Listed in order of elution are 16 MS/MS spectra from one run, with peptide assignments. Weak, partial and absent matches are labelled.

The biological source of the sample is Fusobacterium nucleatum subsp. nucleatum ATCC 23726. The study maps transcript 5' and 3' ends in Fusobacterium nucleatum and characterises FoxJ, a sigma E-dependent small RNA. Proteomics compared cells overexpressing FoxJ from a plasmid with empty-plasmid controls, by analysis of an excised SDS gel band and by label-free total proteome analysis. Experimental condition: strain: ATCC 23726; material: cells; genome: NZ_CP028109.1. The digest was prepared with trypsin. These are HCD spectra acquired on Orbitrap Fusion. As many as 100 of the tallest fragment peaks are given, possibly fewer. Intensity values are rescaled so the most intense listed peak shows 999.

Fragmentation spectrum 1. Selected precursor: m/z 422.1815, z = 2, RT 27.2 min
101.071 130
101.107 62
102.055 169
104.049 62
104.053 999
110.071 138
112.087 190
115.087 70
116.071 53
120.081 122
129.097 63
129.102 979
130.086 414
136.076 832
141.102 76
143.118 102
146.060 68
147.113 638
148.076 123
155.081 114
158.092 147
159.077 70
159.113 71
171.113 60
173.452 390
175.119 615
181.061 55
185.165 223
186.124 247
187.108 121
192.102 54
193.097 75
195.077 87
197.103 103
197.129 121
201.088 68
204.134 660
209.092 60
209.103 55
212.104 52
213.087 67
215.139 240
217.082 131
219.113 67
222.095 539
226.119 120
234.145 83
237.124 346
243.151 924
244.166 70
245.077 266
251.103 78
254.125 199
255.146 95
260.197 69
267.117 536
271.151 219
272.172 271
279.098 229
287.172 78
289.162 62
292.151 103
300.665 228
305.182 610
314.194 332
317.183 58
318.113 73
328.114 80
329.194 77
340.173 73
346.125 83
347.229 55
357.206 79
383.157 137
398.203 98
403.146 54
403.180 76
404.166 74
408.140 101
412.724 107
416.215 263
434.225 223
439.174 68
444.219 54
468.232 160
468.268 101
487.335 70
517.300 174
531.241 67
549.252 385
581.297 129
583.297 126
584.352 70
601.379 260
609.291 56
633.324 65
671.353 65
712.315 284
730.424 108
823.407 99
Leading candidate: MYDETGK - 98%
Modified residues: none | Backbone bonds with an ion: 6 of 6 | Stretches of unproven order: none
Fragment annotation: 101.11 imm K, 102.06 imm E, 104.05 imm M, 129.10 y1-H2O, 130.09 y1-NH3, 136.08 imm Y, 147.11 y1, 186.12 y2-H2O, 187.11 y2-NH3, 204.13 y2, 209.10 y4-NH3^2, 267.12 a2, 287.17 y3-H2O, 305.18 y3, 328.11 DET-H2O internal, 346.13 DET internal, 403.15 DETG internal, 408.14 YDE internal, 416.22 y4-H2O, 434.23 y4, 531.24 y5-H2O, 549.25 y5, 712.32 y6

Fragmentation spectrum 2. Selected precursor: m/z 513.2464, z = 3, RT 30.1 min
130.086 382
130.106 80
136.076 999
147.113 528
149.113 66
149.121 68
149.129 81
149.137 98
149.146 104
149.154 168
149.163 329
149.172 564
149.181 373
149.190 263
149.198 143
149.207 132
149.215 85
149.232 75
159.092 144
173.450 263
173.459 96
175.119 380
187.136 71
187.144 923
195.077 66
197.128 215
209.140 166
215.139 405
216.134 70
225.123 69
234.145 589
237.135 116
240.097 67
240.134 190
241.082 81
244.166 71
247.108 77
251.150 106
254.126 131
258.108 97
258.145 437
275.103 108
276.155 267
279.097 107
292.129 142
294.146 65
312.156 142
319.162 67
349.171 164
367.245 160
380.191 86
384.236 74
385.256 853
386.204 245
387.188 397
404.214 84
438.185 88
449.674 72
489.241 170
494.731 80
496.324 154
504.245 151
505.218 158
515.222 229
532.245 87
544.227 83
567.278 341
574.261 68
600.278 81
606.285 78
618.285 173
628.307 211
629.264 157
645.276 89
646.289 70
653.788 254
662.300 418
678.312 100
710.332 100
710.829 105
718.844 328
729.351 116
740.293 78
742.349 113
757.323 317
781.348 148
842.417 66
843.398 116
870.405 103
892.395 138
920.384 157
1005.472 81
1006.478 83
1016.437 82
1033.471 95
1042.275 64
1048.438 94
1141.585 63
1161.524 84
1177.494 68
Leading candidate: unassigned

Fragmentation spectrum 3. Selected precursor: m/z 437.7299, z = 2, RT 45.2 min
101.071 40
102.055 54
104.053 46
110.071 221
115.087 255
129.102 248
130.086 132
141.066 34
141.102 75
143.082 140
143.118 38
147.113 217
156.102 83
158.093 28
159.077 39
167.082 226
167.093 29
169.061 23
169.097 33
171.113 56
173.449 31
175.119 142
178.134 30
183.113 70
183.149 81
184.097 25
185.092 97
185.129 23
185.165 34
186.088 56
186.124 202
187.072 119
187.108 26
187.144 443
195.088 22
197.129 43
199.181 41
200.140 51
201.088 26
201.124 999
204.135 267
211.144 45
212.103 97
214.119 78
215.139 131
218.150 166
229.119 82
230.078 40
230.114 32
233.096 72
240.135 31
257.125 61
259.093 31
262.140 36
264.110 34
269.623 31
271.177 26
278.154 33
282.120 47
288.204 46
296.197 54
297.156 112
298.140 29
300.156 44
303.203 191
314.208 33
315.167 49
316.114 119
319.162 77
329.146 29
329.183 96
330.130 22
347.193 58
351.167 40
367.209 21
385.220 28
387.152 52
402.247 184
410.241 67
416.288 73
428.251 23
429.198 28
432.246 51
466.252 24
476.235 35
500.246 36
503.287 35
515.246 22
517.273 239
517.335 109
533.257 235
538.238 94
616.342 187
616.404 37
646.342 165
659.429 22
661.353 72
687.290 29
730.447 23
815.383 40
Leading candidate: DIIGEEAK - 95%
Modified residues: none | Backbone bonds with an ion: 6 of 7 | Stretches of unproven order: D1-I2
Fragment annotation: 102.06 imm E, 129.10 y1-H2O, 130.09 y1-NH3, 147.11 y1, 200.14 y2-H2O, 201.12 a2, 218.15 y2, 229.12 b2, 300.16 IGE internal, 314.21 a3, 316.11 GEE internal, 329.18 y3-H2O, 330.13 EEA internal, 347.19 y3, 387.15 GEEA internal, 429.20 IGEE internal, 476.24 y4, 515.25 y5-H2O, 533.26 y5, 646.34 y6
Probably co-isolated: AANVTLVGK [z=2] - 143.08 b2, 204.14 y2, 257.13 b3, 303.20 y3, 416.29 y4, 517.34 y5, 616.40 y6, 730.45 y7

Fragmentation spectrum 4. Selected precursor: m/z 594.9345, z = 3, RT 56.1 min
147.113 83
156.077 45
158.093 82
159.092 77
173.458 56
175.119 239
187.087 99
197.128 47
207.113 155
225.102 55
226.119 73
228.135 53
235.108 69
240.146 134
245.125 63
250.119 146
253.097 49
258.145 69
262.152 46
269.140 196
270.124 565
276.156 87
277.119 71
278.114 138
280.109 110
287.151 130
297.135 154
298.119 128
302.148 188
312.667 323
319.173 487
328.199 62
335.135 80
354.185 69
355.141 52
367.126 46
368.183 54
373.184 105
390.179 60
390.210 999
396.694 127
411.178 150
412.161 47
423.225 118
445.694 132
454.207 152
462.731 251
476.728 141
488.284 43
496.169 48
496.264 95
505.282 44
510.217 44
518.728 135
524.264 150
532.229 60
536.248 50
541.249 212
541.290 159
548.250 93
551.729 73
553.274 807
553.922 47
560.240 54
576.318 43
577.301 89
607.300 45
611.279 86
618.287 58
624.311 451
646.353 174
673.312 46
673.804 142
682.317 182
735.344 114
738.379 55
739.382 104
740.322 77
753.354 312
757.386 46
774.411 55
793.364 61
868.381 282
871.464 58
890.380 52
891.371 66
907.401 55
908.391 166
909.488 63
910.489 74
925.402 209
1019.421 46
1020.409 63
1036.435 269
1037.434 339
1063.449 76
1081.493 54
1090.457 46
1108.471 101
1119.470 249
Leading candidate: no peptide assigned

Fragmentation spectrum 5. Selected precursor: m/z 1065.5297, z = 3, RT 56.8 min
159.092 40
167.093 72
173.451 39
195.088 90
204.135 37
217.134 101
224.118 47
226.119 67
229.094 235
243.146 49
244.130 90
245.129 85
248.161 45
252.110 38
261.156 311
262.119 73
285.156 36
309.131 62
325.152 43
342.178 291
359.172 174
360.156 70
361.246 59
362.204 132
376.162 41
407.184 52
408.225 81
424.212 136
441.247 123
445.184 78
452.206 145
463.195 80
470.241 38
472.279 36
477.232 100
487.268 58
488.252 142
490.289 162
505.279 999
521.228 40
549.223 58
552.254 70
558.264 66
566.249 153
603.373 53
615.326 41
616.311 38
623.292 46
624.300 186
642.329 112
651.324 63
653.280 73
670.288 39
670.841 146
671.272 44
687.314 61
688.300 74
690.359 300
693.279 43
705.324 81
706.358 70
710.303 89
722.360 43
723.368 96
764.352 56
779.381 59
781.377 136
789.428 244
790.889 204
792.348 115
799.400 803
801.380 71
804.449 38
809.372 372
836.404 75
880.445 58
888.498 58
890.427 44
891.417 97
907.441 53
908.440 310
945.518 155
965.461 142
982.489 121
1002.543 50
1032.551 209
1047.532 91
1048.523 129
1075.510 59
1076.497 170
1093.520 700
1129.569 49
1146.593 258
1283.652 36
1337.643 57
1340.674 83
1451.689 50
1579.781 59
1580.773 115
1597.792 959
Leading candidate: not identified

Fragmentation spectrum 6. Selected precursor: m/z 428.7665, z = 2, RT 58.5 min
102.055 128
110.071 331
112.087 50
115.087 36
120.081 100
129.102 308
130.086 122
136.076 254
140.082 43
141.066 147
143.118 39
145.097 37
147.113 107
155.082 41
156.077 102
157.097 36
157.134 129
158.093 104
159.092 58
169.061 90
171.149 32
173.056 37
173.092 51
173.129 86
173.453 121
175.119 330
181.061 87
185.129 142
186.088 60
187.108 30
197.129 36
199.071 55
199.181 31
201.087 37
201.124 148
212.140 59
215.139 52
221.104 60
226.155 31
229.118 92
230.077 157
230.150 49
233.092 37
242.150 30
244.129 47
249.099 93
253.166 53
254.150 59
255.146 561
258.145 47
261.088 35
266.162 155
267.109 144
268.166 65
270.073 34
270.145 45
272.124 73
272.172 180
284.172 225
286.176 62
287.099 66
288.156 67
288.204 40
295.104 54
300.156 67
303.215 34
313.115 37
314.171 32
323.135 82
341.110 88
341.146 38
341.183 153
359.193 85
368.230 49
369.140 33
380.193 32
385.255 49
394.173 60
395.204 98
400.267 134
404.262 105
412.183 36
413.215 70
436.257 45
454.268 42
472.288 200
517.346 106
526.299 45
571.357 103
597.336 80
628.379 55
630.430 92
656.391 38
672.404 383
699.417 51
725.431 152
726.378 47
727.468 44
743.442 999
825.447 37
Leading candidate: unassigned
Some peaks fit a peptide that may have been co-isolated: ANDGVVEAIEHK [z=3] - 147.11 y1, 186.09 b2, 284.17 y2, 413.22 y3, 526.30 y4, 597.34 y5, 726.38 y6, 825.45 y7

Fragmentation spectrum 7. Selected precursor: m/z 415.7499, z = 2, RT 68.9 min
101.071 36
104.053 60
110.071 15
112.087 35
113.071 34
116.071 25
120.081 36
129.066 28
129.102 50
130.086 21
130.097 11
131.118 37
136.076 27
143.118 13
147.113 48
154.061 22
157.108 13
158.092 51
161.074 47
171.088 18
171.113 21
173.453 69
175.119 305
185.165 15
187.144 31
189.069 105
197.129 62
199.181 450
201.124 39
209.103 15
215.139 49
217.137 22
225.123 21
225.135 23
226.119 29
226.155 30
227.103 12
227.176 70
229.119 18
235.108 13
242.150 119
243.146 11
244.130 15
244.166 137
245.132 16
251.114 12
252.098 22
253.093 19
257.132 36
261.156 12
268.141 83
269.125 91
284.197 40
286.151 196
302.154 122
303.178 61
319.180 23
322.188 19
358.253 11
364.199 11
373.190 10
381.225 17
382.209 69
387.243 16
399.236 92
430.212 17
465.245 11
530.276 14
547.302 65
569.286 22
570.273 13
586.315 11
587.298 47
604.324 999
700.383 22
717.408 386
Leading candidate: ILGMLQR - 75%
Fragment annotation: 101.07 imm Q, 104.05 imm M, 112.09 imm R-NH3, 143.12 LG-CO internal, 157.11 y1-H2O, 158.09 y1-NH3, 161.07 GM-CO internal, 171.11 LG internal, 175.12 y1, 189.07 GM internal, 199.18 a2, 217.14 ML-CO internal, 227.18 b2, 242.15 LQ internal, 245.13 ML internal, 284.20 b3, 286.15 y2-NH3, 302.15 LGM internal, 303.18 y2, 373.19 MLQ internal, 399.24 y3-NH3, 430.21 GMLQ internal, 530.28 y4-NH3, 547.30 y4, 587.30 y5-NH3, 604.32 y5, 700.38 y6-NH3, 717.41 y6

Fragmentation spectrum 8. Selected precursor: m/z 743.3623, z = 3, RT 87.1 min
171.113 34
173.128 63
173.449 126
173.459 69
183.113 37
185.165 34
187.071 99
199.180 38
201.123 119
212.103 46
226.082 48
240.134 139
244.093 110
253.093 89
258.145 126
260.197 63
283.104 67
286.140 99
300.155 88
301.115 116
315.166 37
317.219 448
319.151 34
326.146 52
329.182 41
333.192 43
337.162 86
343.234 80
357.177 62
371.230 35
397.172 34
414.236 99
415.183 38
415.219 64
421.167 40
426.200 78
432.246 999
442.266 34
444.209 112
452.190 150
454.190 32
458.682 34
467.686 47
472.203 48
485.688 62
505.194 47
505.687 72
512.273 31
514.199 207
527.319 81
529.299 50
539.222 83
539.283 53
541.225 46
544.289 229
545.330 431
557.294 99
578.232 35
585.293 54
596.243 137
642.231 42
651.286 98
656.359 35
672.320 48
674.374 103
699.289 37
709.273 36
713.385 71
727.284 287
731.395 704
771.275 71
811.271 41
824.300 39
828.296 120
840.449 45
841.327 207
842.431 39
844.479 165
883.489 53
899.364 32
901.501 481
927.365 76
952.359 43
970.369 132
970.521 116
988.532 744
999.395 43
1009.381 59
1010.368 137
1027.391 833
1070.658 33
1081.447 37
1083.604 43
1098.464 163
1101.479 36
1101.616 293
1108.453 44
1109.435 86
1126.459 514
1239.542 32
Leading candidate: unknown

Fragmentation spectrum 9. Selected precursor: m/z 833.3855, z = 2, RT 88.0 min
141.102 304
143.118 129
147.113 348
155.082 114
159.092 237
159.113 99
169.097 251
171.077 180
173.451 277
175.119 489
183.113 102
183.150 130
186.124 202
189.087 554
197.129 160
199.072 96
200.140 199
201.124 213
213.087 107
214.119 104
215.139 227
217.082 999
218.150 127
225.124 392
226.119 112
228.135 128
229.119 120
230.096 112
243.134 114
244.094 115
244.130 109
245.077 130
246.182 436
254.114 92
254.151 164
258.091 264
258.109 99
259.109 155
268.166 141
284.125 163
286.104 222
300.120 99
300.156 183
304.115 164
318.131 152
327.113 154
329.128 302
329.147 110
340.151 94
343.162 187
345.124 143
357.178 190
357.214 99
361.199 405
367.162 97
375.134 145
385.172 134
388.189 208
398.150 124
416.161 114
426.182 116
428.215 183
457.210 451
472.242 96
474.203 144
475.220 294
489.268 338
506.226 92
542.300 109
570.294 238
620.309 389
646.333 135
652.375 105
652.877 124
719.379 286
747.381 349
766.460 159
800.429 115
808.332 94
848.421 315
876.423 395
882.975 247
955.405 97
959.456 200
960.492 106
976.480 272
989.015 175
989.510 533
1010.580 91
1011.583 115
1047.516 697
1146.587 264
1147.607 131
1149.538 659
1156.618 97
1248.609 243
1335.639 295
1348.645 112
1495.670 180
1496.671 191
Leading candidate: unknown
Some peaks fit a peptide that may have been co-isolated: APC(+57.02)SVC(+57.02)IETGVEWR [z=2] - 169.10 b2, 175.12 y1, 329.13 b3, 361.20 y2, 416.16 b4, 646.33 y5, 747.38 y6, 876.42 y7, 989.51 y8, 1149.54 y9, 1248.61 y10, 1335.64 y11, 1495.67 y12

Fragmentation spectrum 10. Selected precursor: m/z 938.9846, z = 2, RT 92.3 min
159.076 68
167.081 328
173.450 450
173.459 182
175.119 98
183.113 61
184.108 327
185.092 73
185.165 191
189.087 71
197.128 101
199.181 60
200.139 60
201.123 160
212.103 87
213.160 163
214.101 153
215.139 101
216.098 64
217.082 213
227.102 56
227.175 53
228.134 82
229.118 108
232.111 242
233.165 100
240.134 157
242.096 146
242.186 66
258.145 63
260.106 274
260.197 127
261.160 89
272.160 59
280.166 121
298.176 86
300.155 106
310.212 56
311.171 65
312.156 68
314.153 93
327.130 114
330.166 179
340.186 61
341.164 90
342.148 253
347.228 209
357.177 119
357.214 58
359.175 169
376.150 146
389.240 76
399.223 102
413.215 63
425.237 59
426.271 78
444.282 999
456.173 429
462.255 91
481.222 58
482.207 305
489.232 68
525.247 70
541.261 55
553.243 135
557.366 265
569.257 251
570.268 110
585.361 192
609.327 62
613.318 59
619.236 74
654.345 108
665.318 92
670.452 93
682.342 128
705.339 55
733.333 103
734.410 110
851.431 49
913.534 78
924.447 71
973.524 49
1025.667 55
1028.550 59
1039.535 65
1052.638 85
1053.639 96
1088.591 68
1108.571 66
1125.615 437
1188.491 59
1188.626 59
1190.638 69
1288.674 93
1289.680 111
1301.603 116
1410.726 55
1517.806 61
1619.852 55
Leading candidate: no peptide assigned
Some peaks fit a peptide that may have been co-isolated: QMVGTAYPDNEILPSLK [z=2] - 260.11 b2, 260.20 y2, 347.23 y3, 359.18 b3, 444.28 y4, 557.37 y5, 670.45 y6, 913.53 y8, 1125.62 y10, 1288.67 y11

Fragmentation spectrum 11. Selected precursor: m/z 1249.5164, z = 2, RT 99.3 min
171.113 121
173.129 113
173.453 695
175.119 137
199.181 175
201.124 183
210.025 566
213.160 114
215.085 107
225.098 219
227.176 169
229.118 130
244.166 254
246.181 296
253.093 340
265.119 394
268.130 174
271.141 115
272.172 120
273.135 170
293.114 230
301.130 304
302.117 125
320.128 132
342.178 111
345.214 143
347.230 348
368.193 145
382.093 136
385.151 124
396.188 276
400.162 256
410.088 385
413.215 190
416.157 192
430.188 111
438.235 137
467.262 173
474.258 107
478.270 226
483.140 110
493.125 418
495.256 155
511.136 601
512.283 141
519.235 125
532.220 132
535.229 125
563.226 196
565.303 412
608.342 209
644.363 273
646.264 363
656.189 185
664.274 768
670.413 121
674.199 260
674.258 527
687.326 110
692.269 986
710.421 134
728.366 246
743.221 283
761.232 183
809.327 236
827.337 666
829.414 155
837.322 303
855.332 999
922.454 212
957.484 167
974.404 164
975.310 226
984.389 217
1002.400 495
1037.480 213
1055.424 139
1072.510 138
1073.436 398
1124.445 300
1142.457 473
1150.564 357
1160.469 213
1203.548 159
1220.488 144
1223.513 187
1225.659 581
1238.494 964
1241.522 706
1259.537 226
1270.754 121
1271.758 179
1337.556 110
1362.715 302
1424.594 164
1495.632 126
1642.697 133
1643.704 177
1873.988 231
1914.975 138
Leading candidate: unknown

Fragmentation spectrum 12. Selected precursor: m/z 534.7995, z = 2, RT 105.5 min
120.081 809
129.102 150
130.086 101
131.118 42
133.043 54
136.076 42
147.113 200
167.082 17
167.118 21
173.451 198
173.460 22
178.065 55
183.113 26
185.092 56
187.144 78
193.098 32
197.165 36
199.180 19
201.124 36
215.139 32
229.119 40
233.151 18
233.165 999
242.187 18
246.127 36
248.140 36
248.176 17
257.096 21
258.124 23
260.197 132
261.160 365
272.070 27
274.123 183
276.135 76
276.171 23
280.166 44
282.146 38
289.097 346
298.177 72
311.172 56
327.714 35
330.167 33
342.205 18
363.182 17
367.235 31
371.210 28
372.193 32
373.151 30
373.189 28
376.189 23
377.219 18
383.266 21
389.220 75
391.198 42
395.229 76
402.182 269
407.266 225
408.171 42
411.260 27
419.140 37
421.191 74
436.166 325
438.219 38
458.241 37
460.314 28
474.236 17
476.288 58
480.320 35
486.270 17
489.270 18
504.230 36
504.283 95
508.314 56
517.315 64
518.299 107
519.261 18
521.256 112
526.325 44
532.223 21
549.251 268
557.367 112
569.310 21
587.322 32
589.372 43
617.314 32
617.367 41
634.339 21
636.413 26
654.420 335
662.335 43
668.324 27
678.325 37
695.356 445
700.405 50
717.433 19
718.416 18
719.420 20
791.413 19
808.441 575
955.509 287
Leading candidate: IFLC(+57.02)QFLK - 90%
Modified residues: carbamidomethylation on C4 | Backbone bonds with an ion: 6 of 7 | Stretches of unproven order: C4-Q5
Fragment annotation: 120.08 imm F, 129.10 y1-H2O, 130.09 y1-NH3, 133.04 imm C(cam), 147.11 y1, 233.17 a2, 242.19 y2-H2O, 246.13 LC(+57.02)-CO internal, 248.14 QF-CO internal, 260.20 y2, 261.16 b2, 274.12 LC(+57.02) internal, 276.14 QF internal, 289.10 C(+57.02)Q internal, 389.22 QFL internal, 402.18 LC(+57.02)Q internal, 407.27 y3, 421.19 FLC(+57.02) internal, 436.17 C(+57.02)QF internal, 517.32 y4-H2O, 518.30 y4-NH3, 549.25 FLC(+57.02)Q internal, 634.34 a5, 662.34 b5, 678.33 y5-NH3, 695.36 y5, 791.41 y6-NH3, 808.44 y6, 955.51 y7
Probably co-isolated: KFDIITLDPPSLIK [z=3] - 276.17 b2, 391.20 b3, 460.31 y4, 504.28 b4, 557.37 y5, 617.37 b5, 654.42 y6, 718.42 b6

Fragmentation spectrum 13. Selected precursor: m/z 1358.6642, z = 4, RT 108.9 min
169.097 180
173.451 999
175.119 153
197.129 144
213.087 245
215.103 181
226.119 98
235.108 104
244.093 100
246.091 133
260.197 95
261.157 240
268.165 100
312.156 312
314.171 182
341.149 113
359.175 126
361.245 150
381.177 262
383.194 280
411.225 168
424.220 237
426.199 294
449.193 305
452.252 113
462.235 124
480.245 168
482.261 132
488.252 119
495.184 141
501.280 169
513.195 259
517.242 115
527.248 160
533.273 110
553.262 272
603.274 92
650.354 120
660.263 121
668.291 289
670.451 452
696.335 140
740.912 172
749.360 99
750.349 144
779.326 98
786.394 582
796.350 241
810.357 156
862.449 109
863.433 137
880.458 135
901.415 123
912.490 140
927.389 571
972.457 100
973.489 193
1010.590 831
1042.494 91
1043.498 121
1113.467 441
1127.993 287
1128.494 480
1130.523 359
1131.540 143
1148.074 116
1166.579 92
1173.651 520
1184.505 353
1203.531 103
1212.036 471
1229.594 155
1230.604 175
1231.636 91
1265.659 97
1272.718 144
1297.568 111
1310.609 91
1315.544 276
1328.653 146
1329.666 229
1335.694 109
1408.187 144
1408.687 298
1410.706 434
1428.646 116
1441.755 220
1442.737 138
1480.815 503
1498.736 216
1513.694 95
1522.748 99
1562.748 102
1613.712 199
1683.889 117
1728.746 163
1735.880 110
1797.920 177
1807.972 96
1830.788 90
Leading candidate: not identified

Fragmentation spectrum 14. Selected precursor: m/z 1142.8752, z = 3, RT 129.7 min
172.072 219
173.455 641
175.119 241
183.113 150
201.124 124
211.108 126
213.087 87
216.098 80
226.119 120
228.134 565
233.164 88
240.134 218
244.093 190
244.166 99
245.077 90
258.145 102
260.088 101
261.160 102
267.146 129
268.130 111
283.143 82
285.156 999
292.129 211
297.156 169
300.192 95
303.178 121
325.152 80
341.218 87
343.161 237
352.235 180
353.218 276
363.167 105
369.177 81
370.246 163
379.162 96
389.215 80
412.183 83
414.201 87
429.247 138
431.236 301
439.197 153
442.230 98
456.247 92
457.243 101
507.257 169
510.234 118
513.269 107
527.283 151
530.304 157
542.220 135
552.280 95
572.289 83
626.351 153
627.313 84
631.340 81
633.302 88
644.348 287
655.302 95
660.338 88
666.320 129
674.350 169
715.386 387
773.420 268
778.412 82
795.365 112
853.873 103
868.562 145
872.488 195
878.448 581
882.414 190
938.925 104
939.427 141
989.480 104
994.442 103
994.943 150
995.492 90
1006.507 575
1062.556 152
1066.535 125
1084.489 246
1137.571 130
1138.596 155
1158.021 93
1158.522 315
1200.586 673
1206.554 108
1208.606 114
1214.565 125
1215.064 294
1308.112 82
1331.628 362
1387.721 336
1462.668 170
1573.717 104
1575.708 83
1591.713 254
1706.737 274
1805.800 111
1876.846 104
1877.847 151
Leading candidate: no reliable match

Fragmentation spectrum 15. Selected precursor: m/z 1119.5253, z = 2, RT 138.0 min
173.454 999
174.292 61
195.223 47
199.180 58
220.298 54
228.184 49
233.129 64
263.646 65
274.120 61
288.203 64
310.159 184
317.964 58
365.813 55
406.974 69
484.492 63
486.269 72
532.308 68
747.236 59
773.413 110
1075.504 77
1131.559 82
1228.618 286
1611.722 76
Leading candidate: unassigned

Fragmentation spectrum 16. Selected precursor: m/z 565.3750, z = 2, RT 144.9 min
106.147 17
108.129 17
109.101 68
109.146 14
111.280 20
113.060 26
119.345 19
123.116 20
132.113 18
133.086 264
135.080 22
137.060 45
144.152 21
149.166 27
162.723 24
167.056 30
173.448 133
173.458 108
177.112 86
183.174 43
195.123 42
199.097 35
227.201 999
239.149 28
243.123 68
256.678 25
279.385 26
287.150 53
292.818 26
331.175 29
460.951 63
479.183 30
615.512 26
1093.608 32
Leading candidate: no confident match